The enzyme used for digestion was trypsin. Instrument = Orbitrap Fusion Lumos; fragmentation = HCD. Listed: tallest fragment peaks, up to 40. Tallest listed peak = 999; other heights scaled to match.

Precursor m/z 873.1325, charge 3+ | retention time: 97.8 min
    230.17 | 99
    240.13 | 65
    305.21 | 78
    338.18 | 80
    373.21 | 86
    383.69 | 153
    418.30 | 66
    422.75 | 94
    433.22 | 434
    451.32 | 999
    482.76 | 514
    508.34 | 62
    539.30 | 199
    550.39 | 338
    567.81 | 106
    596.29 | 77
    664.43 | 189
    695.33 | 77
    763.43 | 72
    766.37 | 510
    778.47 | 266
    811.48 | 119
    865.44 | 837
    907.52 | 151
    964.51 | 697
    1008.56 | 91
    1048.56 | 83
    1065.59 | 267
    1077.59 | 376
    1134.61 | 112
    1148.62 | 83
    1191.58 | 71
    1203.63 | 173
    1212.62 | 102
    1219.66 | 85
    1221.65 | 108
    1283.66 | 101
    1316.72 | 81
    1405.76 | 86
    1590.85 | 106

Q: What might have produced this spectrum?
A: (+304.21)-TEC(+57.02)AVVLGSLAM(+15.99)GTENNVK(+304.21)
Estimated confidence: near certain, 99%

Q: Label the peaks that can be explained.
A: [(305.21, "intact tag"), (451.32, "y1"), (550.39, "y2"), (664.43, "y3"), (695.33, "b3"), (766.37, "b4"), (778.47, "y4"), (865.44, "b5"), (907.52, "y5"), (964.51, "b6"), (1008.56, "y6"), (1048.56, "y7-NH3"), (1065.59, "y7"), (1077.59, "b7"), (1134.61, "b8"), (1148.62, "y8-CH4SO"), (1203.63, "b9-H2O"), (1212.62, "y8"), (1219.66, "y9-CH4SO"), (1221.65, "b9"), (1283.66, "y9"), (1316.72, "b10-H2O"), (1405.76, "b11")]

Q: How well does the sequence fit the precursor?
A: The deviation from the calculated m/z of 873.1322 is +0.3 ppm.

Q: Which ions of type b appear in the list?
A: b3, b4, b5, b6, b7, b8, b9 and b11.

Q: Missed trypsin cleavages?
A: Count: 0.

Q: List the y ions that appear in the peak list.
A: y1, y2, y3, y4, y5, y6, y7, y8 and y9.